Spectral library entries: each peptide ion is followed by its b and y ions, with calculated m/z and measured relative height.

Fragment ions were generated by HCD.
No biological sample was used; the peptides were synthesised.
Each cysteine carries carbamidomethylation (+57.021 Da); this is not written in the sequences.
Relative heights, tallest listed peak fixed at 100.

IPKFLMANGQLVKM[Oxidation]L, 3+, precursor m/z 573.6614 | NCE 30
(1100.592,20) b10
(989.545,10) y9
(972.534,20) b9
(918.508,30) y8
(915.512,20) b8
(804.465,40) y7
(803.446,30) y14^2+
(801.469,30) b7
(794.441,10) b14^2+
(730.432,30) b6
(619.385,80) y5
(617.338,20) y11^2+
(607.342,10) b11^2+
(599.392,10) b5
(550.800,10) b10^2+
(506.301,90) y4
(495.276,30) y9^2+
(486.770,20) b9^2+
(407.232,100) y3
(279.137,60) y2
(211.144,30) b2
(132.102,90) y1

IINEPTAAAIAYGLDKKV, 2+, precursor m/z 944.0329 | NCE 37
(1660.891,6) y16
(1546.848,3) y15
(1417.805,57) y14
(1320.752,11) y13
(1219.704,15) y12
(1148.667,26) y11
(1077.630,37) y10
(1006.593,24) y9
(893.509,56) y8
(822.472,32) y7
(709.406,10) y14^2+
(659.409,37) y6
(602.387,7) y5
(489.303,17) y4
(470.261,16) b4
(374.276,46) y3
(341.218,80) b3
(246.181,37) y2
(227.175,100) b2

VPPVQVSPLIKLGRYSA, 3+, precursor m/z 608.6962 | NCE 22
(863.007,2) y16^2+
(814.480,100) y15^2+
(765.954,4) y14^2+
(716.420,6) y13^2+
(666.357,2) y6
(652.390,2) y12^2+
(602.856,2) y11^2+
(553.273,1) y5
(393.250,1) b4
(197.128,25) b2

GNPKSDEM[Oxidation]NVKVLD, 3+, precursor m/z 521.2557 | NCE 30
(1165.541,6) y10
(1088.468,14) b10
(989.399,8) b9
(875.356,6) b8
(728.321,15) b7
(714.861,11) b13^2+
(695.848,100) y12^2+
(687.404,17) y6
(658.319,54) b12^2+
(647.321,7) y11^2+
(608.785,6) b11^2+
(599.278,7) b6
(573.361,9) y5
(544.737,7) b10^2+
(474.292,50) y4
(417.723,3) y7^2+
(346.197,6) y3
(247.129,30) y2
(172.072,72) b2
(134.045,78) y1

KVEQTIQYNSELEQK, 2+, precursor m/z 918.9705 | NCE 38
(1352.669,7) y11
(1320.643,11) b11
(1251.622,26) y10
(1138.537,44) y9
(1104.568,26) b9
(1010.479,67) y8
(990.525,26) b8
(847.416,59) y7
(827.462,56) b7
(733.373,67) y6
(699.404,48) b6
(646.341,30) y5
(596.304,11) b10^2+
(586.320,33) b5
(517.298,89) y4
(485.272,26) b4
(404.214,48) y3
(357.213,48) b3
(275.171,100) y2
(228.171,41) b2
(147.113,74) y1

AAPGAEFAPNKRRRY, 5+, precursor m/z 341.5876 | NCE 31
(668.865,9) y10^2+
(604.344,18) y9^2+
(530.810,45) y8^2+
(497.235,2) b6
(495.291,100) y7^2+
(494.283,2) y3
(488.932,9) y12^3+
(469.925,2) y11^3+
(446.765,10) y6^2+
(446.246,4) y10^3+
(403.232,62) y9^3+
(389.743,6) y5^2+
(368.193,29) b5
(354.209,88) y8^3+
(338.182,7) y2
(330.530,100) y7^3+
(297.156,83) b4
(240.134,7) b3
(182.081,7) y1
(143.081,18) b2

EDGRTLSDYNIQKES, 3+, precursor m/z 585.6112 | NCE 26
(1392.639,3) b12
(1264.580,4) b11
(1151.496,26) b10
(1083.495,5) y9
(1037.453,17) b9
(996.463,4) y8
(881.436,9) y7
(874.390,51) b8
(825.392,25) b14^2+
(813.392,7) y14^2+
(760.871,3) b13^2+
(759.363,11) b7
(755.878,12) y13^2+
(718.373,51) y6
(696.823,3) b12^2+
(672.331,12) b6
(632.794,12) b11^2+
(604.330,62) y5
(576.252,26) b10^2+
(559.247,5) b5
(519.230,13) b9^2+
(491.246,100) y4
(458.199,3) b4
(441.222,14) y7^2+
(437.699,11) b8^2+
(380.185,4) b7^2+
(363.187,68) y3
(359.690,12) y6^2+
(336.669,4) b6^2+
(302.669,24) y5^2+
(246.127,3) y4^2+
(245.077,8) b2
(235.092,7) y2
(106.050,34) y1

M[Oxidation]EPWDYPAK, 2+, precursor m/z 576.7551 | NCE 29
(1005.468,3) y8
(876.425,100) y7
(838.308,2) b6
(779.372,11) y6
(675.244,2) b5
(593.293,11) y5
(478.266,22) y4
(438.716,45) y7^2+
(315.203,26) y3
(277.085,26) b2
(218.150,3) y2
(147.113,7) y1

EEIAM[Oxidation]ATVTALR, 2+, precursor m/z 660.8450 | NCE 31
(1062.598,12) y10
(949.514,68) y9
(878.476,58) y8
(731.441,100) y7
(590.249,5) b5
(559.356,30) y5
(531.802,5) y10^2+
(475.260,12) y9^2+
(460.288,36) y4
(443.214,7) b4
(439.742,15) y8^2+
(372.177,22) b3
(359.240,11) y3
(288.203,8) y2
(259.092,89) b2
(175.119,25) y1